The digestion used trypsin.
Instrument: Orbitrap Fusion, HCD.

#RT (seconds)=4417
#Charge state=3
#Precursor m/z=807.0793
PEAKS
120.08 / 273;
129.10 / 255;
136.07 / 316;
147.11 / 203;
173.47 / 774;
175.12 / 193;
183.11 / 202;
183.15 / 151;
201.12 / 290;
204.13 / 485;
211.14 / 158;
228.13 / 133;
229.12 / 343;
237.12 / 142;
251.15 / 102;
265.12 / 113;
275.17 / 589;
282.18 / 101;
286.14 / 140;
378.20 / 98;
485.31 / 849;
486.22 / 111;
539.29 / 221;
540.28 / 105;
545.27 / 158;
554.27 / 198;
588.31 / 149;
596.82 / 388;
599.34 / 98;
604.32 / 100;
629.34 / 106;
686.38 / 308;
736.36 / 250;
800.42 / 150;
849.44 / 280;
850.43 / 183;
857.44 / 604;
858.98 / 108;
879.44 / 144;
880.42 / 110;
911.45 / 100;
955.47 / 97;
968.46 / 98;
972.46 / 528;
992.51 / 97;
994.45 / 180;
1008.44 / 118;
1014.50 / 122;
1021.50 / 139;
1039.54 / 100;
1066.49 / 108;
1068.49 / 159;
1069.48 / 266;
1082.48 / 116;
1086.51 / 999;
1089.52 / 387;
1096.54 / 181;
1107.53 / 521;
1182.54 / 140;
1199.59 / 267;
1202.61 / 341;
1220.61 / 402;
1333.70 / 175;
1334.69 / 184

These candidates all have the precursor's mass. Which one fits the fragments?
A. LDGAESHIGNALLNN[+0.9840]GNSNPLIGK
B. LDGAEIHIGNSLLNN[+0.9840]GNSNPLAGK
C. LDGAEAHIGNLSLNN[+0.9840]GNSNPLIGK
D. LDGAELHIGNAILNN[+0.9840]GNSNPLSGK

B, that is, LDGAEIHIGNSLLNN[+0.9840]GNSNPLAGK. Matching b and y ions: 8 for A, 20 for B, 6 for C and 7 for D.

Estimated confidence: 0.99
Explained peaks:
y11	1086.51
y5	485.31
y9	857.44
y3	275.17
y10	972.46
b11	1107.53
y2	204.13
b12	1220.61
b11-H2O	1089.52
b2	229.12
b12-H2O	1202.61
y7	686.38
a2	201.12
b8	849.44
y12	1199.59
y11-NH3	1069.48
y1-H2O	129.10
b7	736.36
y1	147.11
b11++	554.27
b13	1333.70
y11-H2O	1068.49
internal-PL	211.14
b11-H2O++	545.27
internal-PL-CO	183.15
y8	800.42
b3	286.14
internal-LN	228.13
b5	486.22
internal-IH	251.15
internal-PLA	282.18
y6	599.34